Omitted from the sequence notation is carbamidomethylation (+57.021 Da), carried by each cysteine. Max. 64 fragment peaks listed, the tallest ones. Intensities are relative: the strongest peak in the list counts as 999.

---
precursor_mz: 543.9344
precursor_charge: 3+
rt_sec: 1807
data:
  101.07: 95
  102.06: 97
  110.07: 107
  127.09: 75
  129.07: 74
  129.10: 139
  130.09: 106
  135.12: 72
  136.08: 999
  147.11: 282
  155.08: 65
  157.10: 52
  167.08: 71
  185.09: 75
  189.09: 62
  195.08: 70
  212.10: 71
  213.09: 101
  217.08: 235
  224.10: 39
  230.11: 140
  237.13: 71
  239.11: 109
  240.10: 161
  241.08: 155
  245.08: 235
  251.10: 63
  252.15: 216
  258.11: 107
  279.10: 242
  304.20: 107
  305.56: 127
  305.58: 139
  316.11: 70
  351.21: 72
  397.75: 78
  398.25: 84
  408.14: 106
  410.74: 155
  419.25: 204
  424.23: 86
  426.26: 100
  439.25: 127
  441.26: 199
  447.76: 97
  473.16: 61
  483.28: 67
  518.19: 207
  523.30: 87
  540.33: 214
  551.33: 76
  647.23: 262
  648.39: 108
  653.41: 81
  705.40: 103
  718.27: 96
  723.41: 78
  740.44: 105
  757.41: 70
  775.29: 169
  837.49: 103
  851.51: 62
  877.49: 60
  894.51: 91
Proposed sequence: QEYDEAGPSIVHR(+0.98)K
Confidence: 0.90
Calculated mass: 1628.7794 Da
Precursor error: +1.2 ppm
Bonds covered: 10 of 13
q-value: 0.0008
Observed mass: 1628.781 Da
Fragment assignments: a1 101.07; imm E 102.06; imm H 110.07; internal-GP-CO 127.09; internal-AG 129.07; y1-H2O 129.10; y1-NH3 130.09; imm Y 136.08; y1 147.11; internal-GP 155.08; internal-PS-CO 157.10; internal-PS-H2O 167.08; internal-PS 185.09; internal-DE-CO 217.08; a2 230.11; internal-VH 237.13; b2-H2O 240.10; b2-NH3 241.08; internal-DE 245.08; internal-YD-CO 251.10; b2 258.11; internal-YD 279.10; y2 304.20; internal-DEA 316.11; internal-EYD 408.14; y7-NH3++ 410.74; y7++ 419.25; y3-NH3 424.23; y8-NH3++ 439.25; y3 441.26; y8++ 447.76; y9++ 483.28; b4-H2O 518.19; y4-NH3 523.30; y4 540.33; b5-H2O 647.23; y5 653.41; b6-H2O 718.27; y6-NH3 723.41; y6 740.44; b7-H2O 775.29; y7 837.49; y8-NH3 877.49; y8 894.51

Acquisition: The sample comes from Mus musculus. The peptides result from digestion with trypsin. Which fragmentation method? HCD.